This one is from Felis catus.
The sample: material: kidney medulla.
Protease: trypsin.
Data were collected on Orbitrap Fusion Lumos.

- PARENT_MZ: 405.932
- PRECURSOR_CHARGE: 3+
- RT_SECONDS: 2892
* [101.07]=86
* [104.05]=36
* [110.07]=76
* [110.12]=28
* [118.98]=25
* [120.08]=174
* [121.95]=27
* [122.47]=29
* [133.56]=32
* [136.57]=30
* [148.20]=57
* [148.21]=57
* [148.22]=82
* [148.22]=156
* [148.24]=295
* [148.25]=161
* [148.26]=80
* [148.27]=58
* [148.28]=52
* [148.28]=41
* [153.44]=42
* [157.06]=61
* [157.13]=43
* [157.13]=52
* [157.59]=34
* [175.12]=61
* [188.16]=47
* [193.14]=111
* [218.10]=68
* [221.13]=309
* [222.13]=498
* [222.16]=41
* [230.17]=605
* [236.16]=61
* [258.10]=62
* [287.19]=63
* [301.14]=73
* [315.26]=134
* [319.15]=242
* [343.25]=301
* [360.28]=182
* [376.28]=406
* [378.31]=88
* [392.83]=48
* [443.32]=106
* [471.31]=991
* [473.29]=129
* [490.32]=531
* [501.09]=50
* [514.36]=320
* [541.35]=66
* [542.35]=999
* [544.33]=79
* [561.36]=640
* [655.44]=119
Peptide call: [TMT6plex]-IQAIANK[TMT6plex] (confident)
Mods: a TMT 6/10/11-plex tag on the N-terminus and a TMT 6/10/11-plex tag on K7
Molecular formula: C49[13C]8H100N12[15N]2O14
Theoretical neutral mass: 1214.7753 Da
Share of listed intensity explained: 59%
Bonds covered: 6 of 6
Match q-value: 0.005
Protein's organism: Felis catus
Order not shown by the fragments: none
Peak identities: 542.35 (b3), 471.31 (b2), 561.36 (y3), 230.17 (tag ion), 490.32 (y2), 376.28 (y1), 514.36 (a3), 343.25 (b1), 315.26 (a1), 473.29 (y2-NH3), 655.44 (b4), 443.32 (a2), 101.07 (immonium Q), 544.33 (y3-NH3)